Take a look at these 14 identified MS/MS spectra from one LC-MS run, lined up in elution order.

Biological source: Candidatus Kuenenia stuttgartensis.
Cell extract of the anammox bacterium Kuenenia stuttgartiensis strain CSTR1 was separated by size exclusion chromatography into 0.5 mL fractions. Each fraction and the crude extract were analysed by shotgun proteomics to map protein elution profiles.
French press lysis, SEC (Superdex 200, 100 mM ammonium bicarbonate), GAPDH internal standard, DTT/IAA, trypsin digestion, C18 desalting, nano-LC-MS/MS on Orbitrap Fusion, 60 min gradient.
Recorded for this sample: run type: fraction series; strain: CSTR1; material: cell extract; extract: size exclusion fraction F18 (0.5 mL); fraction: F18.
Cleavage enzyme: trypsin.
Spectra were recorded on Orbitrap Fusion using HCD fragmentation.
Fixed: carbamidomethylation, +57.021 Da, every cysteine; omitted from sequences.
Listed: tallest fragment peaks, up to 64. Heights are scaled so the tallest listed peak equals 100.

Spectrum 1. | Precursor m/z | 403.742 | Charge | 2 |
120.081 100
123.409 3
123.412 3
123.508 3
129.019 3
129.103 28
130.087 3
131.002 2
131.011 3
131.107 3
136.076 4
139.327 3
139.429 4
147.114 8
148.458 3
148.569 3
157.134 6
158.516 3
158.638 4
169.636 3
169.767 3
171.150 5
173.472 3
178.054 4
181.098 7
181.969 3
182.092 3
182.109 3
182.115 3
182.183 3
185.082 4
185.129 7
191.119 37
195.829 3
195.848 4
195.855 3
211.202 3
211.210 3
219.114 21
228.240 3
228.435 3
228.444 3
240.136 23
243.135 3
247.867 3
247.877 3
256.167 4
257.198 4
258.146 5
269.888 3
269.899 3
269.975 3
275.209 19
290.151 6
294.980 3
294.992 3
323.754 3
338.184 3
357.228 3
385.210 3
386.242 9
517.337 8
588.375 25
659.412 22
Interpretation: FAAIEKK
Confidence: confident
Alternative assignments: none in contention
Elemental formula: C38H63N9O10
Annotated peaks: 147.114 y(1), 275.209 y(2), 517.337 y(4), 588.375 y(5), 659.412 y(6), 219.114 b(2), 290.151 b(3), 129.103 y(1)-H2O, 130.087 y(1)-NH3, 257.198 y(2)-H2O, 386.242 y(3)-H2O, 191.119 a(2), 157.134 int(AI-CO), 185.129 int(AI), 240.136 int(EK-H2O), 243.135 int(IE), 256.167 int(AAI), 258.146 int(EK), 385.210 int(AAIE), 120.081 imm. F

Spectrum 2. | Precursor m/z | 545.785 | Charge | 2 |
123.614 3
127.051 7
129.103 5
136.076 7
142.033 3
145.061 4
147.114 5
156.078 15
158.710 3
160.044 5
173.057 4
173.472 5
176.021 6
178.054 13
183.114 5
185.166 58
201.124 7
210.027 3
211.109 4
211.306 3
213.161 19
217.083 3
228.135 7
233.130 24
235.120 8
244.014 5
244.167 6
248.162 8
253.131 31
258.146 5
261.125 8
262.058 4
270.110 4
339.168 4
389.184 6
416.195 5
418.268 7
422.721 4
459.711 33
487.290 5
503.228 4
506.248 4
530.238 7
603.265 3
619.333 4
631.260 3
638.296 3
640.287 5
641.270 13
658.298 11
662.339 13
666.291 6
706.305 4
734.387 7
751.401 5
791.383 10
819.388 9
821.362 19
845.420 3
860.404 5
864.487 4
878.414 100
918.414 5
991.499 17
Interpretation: VLSEDEGLTK
Confidence: confident
Alternative assignments: none in contention
Elemental formula: C46H79N11O19
Annotated peaks: 147.114 y(1), 248.162 y(2), 418.268 y(4), 662.339 y(6), 791.383 y(7), 878.414 y(8), 991.499 y(9), 213.161 b(2), 129.103 y(1)-H2O, 860.404 y(8)-H2O, 185.166 a(2)

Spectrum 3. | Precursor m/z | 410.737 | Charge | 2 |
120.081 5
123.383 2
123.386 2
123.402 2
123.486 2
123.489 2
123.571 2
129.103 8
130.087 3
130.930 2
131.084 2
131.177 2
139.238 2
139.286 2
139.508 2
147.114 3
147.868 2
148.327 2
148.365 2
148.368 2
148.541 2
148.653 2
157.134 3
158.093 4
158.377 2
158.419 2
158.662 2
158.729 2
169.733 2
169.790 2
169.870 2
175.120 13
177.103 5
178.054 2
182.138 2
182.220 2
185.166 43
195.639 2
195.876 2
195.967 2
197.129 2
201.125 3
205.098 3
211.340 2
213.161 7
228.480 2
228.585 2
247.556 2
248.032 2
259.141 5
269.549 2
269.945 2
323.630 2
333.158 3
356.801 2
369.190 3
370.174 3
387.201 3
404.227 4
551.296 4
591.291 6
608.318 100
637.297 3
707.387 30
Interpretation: IVGFQTR
Confidence: confident
Alternative assignments: none in contention
Elemental formula: C37H61N11O10
Annotated peaks: 175.120 y(1), 404.227 y(3), 551.296 y(4), 608.318 y(5), 707.387 y(6), 213.161 b(2), 158.093 y(1)-NH3, 259.141 y(2)-NH3, 387.201 y(3)-NH3, 591.291 y(5)-NH3, 185.166 a(2), 177.103 int(GF-CO), 205.098 int(GF), 333.158 int(GFQ), 120.081 imm. F

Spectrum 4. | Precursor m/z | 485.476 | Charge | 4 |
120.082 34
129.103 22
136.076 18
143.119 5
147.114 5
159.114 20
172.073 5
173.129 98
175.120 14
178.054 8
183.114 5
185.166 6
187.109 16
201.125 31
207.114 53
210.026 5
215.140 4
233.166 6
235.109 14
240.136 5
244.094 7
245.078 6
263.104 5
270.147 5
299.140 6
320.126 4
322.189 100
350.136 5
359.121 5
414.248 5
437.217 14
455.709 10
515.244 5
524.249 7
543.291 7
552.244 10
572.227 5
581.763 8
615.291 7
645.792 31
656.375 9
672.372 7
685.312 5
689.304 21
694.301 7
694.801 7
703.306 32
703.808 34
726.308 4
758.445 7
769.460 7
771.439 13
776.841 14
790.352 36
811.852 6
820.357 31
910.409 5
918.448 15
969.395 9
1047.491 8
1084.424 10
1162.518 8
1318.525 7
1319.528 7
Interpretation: VSISFDGADEKTHDDFR
Confidence: confident
Alternative assignments: none in contention
Elemental formula: C83H123N23O31
Annotated peaks: 175.120 y(1), 322.189 y(2), 437.217 y(3), 552.244 y(4), 689.304 y(5), 790.352 y(6), 918.448 y(7), 1047.491 y(8), 524.249 y(8) 2+, 1162.518 y(9), 581.763 y(9) 2+, 645.792 y(11) 2+, 703.306 y(12) 2+, 776.841 y(13) 2+, 820.357 y(14) 2+, 187.109 b(2), 515.244 y(8)-H2O 2+, 694.301 y(12)-H2O 2+, 159.114 a(2), 173.129 int(SI-CO), 183.114 int(SI-H2O), 201.125 int(SI), 207.114 int(SF-CO), 235.109 int(SF), 244.094 int(DGA), 245.078 int(DE), 263.104 int(FD), 320.126 int(FDG), 350.136 int(SFD), 359.121 int(DGAD), 120.082 imm. F, 694.801 y(12)-H2O 2+ 13C, 703.808 y(12) 2+ 13C

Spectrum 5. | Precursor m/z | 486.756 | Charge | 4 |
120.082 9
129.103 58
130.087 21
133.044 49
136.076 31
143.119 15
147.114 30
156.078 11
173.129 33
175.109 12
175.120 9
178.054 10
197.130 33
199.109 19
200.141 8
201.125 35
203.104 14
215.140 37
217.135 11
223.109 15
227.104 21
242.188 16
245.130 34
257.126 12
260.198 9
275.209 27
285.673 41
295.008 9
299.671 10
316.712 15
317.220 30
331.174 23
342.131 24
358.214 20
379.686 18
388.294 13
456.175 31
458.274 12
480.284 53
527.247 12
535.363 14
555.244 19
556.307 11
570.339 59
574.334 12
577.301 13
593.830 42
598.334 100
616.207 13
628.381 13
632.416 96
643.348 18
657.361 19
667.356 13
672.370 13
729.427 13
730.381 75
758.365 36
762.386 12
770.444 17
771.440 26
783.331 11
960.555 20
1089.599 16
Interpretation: SSRPGICPEDNVPFIKK
Confidence: confident
Alternative assignments: none in contention
Elemental formula: C85H138N24O26S
Annotated peaks: 147.114 y(1), 275.209 y(2), 388.294 y(3), 535.363 y(4), 632.416 y(5), 316.712 y(5) 2+, 960.555 y(8), 1089.599 y(9), 593.830 y(10) 2+, 331.174 b(3), 598.334 b(6), 299.671 b(6) 2+, 758.365 b(7), 379.686 b(7) 2+, 129.103 y(1)-H2O, 130.087 y(1)-NH3, 570.339 a(6), 342.131 int(PED), 358.214 int(PFI), 456.175 int(PEDN), 555.244 int(PEDNV), 120.082 imm. F, 133.044 imm. C(cam)

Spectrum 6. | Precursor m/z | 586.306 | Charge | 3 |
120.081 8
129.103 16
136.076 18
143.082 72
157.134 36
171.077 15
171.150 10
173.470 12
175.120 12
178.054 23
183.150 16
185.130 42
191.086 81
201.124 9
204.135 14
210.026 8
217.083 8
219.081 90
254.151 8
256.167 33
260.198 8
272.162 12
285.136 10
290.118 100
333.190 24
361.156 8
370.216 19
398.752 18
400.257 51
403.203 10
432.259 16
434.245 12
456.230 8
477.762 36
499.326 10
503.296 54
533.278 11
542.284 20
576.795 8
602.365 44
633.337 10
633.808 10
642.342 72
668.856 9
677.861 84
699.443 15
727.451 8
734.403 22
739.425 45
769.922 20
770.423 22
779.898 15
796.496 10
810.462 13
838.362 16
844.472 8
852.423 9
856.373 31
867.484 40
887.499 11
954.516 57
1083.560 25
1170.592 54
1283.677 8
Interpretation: SMALALSESGAHVAVASR
Confidence: confident
Alternative assignments: none in contention
Elemental formula: C73H125N23O25S
Annotated peaks: 175.120 y(1), 333.190 y(3), 432.259 y(4), 503.296 y(5), 602.365 y(6), 739.425 y(7), 370.216 y(7) 2+, 810.462 y(8), 867.484 y(9), 434.245 y(9) 2+, 954.516 y(10), 477.762 y(10) 2+, 1083.560 y(11), 542.284 y(11) 2+, 1170.592 y(12), 1283.677 y(13), 642.342 y(13) 2+, 677.861 y(14) 2+, 734.403 y(15) 2+, 769.922 y(16) 2+, 219.081 b(2), 290.118 b(3), 403.203 b(4), 533.278 y(11)-H2O 2+, 576.795 y(12)-H2O 2+, 633.337 y(13)-H2O 2+, 668.856 y(14)-H2O 2+, 456.230 b(5)-H2O, 191.086 a(2), 157.134 int(AL-CO), 185.130 int(AL), 201.124 int(LS), 217.083 int(SE), 254.151 int(ALS-H2O), 256.167 int(ALA), 272.162 int(ALS), 770.423 y(16) 2+ 13C

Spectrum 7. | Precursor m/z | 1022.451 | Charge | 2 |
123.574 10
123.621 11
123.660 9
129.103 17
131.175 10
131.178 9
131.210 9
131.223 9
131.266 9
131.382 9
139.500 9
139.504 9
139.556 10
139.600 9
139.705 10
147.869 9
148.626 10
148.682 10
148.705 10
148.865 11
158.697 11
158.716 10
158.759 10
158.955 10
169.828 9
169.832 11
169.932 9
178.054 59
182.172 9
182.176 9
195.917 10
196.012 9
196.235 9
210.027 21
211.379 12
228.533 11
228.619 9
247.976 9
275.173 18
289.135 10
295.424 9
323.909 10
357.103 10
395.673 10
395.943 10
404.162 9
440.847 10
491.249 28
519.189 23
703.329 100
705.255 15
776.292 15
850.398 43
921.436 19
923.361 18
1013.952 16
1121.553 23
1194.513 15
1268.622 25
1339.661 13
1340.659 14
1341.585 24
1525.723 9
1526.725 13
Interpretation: KCDDGEAFVTAFPDSEGAK
Confidence: confident
Alternative assignments: none in contention
Elemental formula: C87H130N22O33S
Annotated peaks: 275.173 y(3), 491.249 y(5), 703.329 y(7), 850.398 y(8), 921.436 y(9), 1121.553 y(11), 1268.622 y(12), 1339.661 y(13), 1525.723 y(15), 289.135 b(2), 404.162 b(3), 519.189 b(4), 705.255 b(6), 776.292 b(7), 923.361 b(8), 1194.513 b(11), 1341.585 b(12), 129.103 y(1)-H2O, 1013.952 p-NH3 2+, 1340.659 y(13) 13C, 1526.725 y(15) 13C

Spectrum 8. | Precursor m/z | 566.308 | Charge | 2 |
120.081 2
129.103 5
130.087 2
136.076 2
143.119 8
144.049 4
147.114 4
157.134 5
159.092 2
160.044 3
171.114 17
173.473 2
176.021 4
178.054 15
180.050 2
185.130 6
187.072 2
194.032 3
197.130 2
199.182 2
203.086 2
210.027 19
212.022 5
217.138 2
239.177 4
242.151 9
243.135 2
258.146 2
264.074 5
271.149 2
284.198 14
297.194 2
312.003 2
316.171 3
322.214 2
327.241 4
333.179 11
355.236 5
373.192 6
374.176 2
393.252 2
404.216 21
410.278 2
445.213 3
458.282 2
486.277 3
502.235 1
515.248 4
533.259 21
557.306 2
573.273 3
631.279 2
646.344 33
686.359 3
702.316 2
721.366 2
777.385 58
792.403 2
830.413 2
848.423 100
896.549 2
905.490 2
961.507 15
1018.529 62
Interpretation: IGIAMIEAGEK
Confidence: confident
Alternative assignments: none in contention
Elemental formula: C49H86N12O16S
Annotated peaks: 147.114 y(1), 333.179 y(3), 404.216 y(4), 533.259 y(5), 646.344 y(6), 777.385 y(7), 848.423 y(8), 961.507 y(9), 1018.529 y(10), 171.114 b(2), 284.198 b(3), 355.236 b(4), 486.277 b(5), 129.103 y(1)-H2O, 130.087 y(1)-NH3, 258.146 y(2)-H2O, 515.248 y(5)-H2O, 830.413 y(8)-H2O, 143.119 a(2), 327.241 a(4), 458.282 a(5), 557.306 p-H2O 2+, 157.134 int(IA-CO), 185.130 int(IA), 187.072 int(GE), 203.086 int(AM), 242.151 int(GIA), 243.135 int(IE), 316.171 int(IAM), 373.192 int(GIAM), 374.176 int(MIE), 445.213 int(AMIE)

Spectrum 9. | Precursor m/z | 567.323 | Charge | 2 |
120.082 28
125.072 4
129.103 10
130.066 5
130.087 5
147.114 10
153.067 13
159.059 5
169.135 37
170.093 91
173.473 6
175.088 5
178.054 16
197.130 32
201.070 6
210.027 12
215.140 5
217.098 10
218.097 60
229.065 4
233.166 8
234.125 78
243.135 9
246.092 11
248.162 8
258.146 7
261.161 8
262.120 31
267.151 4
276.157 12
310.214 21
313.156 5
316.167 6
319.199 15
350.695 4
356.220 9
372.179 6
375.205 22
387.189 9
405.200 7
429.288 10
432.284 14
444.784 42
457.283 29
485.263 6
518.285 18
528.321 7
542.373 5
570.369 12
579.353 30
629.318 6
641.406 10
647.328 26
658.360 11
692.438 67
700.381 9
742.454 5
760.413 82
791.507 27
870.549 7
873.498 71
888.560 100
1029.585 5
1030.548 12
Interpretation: NMPVIFIATK
Confidence: confident
Alternative assignments: none in contention
Elemental formula: C53H88N12O13S
Annotated peaks: 147.114 y(1), 248.162 y(2), 319.199 y(3), 432.284 y(4), 579.353 y(5), 692.438 y(6), 791.507 y(7), 888.560 y(8), 444.784 y(8) 2+, 246.092 b(2), 129.103 y(1)-H2O, 130.087 y(1)-NH3, 870.549 y(8)-H2O, 229.065 b(2)-NH3, 218.097 a(2), 310.214 int(PVI), 457.283 int(PVIF), 570.369 int(PVIFI), 641.406 int(PVIFIA), 120.082 imm. F

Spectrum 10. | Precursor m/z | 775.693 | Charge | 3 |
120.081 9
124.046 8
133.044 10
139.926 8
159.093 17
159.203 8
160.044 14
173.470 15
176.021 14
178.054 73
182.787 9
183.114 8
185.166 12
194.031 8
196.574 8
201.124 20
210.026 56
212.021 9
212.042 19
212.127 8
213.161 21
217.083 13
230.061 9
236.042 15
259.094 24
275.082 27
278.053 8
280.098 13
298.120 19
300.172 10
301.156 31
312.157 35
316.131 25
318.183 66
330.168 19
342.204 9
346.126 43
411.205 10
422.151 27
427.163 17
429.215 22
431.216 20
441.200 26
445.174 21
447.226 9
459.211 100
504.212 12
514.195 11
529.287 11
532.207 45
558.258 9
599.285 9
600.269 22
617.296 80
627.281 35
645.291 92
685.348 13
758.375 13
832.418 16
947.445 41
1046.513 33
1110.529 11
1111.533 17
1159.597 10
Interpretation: CNFITANEDTLVDFCAGHIK
Confidence: fairly confident
Alternative assignments: none in contention
Elemental formula: C100H153N27O33S2
Annotated peaks: 685.348 y(6), 832.418 y(7), 947.445 y(8), 1046.513 y(9), 1159.597 y(10), 275.082 b(2), 422.151 b(3), 133.044 a(1), 120.081 imm. F

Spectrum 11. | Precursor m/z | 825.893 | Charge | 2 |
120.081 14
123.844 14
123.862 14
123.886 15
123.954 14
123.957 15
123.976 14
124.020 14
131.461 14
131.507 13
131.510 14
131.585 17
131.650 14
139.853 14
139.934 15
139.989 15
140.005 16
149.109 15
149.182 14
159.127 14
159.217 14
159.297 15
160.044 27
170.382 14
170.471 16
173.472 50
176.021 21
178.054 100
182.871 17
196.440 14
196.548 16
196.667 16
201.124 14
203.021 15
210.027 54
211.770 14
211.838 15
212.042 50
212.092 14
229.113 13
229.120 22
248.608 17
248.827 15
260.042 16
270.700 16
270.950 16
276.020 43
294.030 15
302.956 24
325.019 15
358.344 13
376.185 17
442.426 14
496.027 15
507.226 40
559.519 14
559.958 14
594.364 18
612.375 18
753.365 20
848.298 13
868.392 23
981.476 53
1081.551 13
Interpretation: IDGNGNVLDFVMNDK
Confidence: fairly confident
Alternative assignments: none in contention
Elemental formula: C70H111N19O25S
Annotated peaks: 376.185 y(3), 507.226 y(4), 753.365 y(6), 868.392 y(7), 981.476 y(8), 229.120 b(2), 201.124 a(2), 120.081 imm. F

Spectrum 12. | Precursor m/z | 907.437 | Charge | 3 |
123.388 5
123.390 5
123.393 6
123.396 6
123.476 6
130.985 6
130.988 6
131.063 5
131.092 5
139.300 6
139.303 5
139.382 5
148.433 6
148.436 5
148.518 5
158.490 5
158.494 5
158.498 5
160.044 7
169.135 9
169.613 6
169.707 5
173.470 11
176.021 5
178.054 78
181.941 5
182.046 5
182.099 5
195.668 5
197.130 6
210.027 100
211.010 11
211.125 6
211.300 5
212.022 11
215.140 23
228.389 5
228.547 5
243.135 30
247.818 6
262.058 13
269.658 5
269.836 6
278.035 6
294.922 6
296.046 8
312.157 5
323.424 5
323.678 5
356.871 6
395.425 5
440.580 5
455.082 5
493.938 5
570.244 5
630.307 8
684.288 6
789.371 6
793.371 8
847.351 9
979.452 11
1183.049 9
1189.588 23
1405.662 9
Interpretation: ELIPVDEENYLSEPIWYHMNTK
Confidence: fairly confident
Alternative assignments: none in contention
Elemental formula: C124H182N28O39S
Annotated peaks: 630.307 y(5), 793.371 y(6), 979.452 y(7), 1189.588 y(9), 1405.662 y(11), 1183.049 y(19) 2+, 243.135 b(2), 215.140 a(2)

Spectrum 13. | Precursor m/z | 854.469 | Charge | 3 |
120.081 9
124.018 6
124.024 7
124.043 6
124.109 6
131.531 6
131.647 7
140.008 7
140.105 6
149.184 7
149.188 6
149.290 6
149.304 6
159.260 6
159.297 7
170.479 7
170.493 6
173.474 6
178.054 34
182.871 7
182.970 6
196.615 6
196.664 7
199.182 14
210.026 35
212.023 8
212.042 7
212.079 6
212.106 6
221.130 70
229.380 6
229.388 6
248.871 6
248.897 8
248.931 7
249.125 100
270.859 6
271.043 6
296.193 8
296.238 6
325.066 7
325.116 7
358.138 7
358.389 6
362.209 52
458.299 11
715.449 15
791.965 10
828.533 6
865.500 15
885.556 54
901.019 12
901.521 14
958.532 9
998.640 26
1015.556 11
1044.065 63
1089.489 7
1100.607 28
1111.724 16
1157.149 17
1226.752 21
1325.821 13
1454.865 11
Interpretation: TFLIGNDAFQEVDIIGITRPITK
Confidence: confident
Alternative assignments: none in contention
Elemental formula: C117H189N29O35
Annotated peaks: 458.299 y(4), 715.449 y(6), 828.533 y(7), 885.556 y(8), 998.640 y(9), 1111.724 y(10), 1226.752 y(11), 1325.821 y(12), 1454.865 y(13), 791.965 y(14) 2+, 865.500 y(15) 2+, 901.019 y(16) 2+, 958.532 y(17) 2+, 1015.556 y(18) 2+, 1044.065 y(19) 2+, 1100.607 y(20) 2+, 1157.149 y(21) 2+, 249.125 b(2), 362.209 b(3), 221.130 a(2), 358.138 int(GNDA), 120.081 imm. F, 901.521 y(16) 2+ 13C

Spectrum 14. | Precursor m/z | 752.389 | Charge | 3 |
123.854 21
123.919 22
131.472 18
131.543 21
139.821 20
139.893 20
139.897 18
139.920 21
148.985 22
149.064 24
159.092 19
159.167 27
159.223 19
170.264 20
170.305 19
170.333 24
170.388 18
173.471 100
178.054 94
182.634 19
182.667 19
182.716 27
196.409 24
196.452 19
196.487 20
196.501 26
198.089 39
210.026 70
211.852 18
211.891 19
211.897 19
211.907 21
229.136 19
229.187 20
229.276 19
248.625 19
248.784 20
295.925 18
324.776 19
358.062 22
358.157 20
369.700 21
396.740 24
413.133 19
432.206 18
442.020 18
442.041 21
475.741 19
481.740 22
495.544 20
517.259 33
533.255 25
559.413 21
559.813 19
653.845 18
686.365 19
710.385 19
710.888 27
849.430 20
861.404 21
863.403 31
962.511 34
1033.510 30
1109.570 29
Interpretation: QSPHGEAGVVAIFSELMLQNK
Confidence: fairly confident
Alternative assignments: none in contention
Elemental formula: C99H159N27O31S
Annotated peaks: 1109.570 y(9), 863.403 b(9), 432.206 b(9) 2+, 481.740 b(10) 2+, 1033.510 b(11), 517.259 b(11) 2+, 198.089 b(2)-H2O